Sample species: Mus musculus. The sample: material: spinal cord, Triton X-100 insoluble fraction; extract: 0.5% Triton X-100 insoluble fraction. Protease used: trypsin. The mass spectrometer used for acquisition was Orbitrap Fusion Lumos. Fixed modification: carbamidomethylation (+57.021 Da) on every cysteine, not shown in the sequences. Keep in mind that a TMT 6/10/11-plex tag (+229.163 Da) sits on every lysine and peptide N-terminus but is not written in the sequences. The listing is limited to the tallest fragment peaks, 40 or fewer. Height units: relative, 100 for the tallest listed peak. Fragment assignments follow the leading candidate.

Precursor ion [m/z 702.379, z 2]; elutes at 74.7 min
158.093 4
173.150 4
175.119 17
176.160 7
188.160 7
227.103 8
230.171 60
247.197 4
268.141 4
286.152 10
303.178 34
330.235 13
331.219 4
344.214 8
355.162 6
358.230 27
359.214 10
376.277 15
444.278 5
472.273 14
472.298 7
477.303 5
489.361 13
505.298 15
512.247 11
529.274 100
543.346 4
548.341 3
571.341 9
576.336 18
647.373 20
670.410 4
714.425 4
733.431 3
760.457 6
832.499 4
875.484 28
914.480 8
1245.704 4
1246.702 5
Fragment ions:
ion	m/z
y1 +R	175.119
y2 +Q	303.178
y4 +PE	529.274
b1 +Q	358.230
b2 +F	505.298
b3 +A	576.336
b4 +A	647.373
b5 +L	760.457
b6 +D	875.484
y1-NH3	158.093
y2-NH3	286.152
y4-NH3	512.247
a1	330.235
a2	477.303
a3	548.341
int PE	227.103
int PEQ	355.162
whole tag	230.171
First choice: QFAALDPEQR
Confidence: 99%
Modifications: only the fixed ones
Elemental formula: C59[13C]4H99N16[15N]O19
Intensity explained: 72%
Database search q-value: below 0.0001
Protein: PHD finger protein 24 (Phf24, Q80TL4)
Residues: 251-260
Protein's organism: Mus musculus
Order not fixed by the main ion series: P7-E8
Probably mixed in: NQVVEDLK [z=2] - y1 376.277, b2 472.273, y2 489.361, b3 571.341, b4 670.410, y4 733.431, y5 832.499, b6 914.480